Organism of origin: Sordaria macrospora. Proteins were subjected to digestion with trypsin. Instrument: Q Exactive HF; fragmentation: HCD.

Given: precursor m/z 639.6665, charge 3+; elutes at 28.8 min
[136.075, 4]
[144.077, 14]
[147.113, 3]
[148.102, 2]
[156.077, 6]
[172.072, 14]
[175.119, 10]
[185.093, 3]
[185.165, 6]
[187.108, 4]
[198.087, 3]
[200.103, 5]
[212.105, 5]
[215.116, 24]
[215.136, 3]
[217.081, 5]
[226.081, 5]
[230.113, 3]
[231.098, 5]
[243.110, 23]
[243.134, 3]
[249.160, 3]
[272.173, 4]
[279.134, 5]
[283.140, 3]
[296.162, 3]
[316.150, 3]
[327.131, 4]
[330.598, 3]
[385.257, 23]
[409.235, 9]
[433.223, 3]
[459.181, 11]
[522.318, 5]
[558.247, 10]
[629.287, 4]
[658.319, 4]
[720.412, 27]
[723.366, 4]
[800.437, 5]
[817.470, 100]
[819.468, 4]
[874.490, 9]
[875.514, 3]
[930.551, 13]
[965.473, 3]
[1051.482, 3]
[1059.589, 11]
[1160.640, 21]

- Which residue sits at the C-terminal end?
  R = arginine.

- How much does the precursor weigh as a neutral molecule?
  A neutral mass of 1915.978 Da follows from (m/z − 1.00728) × 3.

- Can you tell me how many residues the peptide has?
  17 residues.

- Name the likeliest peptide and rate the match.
  (cam)-NATDVAQTELPPTHPIR
Confidence: 0.90

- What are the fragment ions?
  a1 (144.077), b1 (172.072), y1 (175.119), int AQ (200.103), int QT-H2O (212.105), a2 (215.116), int TD (217.081), b2-NH3 (226.081), int QT (230.113), int TE (231.098), b2 (243.110), int EL (243.134), int PPT (296.162), int TDV (316.150), b3-NH3 (327.131), y3 (385.257), y7²⁺ (409.235), b4 (459.181), y4 (522.318), b5 (558.247), b6 (629.287), y6 (720.412), y7-NH3 (800.437), y7 (817.470), y8 (930.551), y9 (1059.589), y10 (1160.640)

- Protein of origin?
  14-3-3 domain-containing protein (SMACR_00625, A0A8S8ZRF9), residues 153 to 169.

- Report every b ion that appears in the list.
  b1, b2, b4, b5 and b6.

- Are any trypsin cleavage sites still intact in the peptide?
  Count: 0.

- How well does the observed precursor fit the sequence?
  The calculated value is m/z 639.6657, and the resulting error is +1.3 ppm.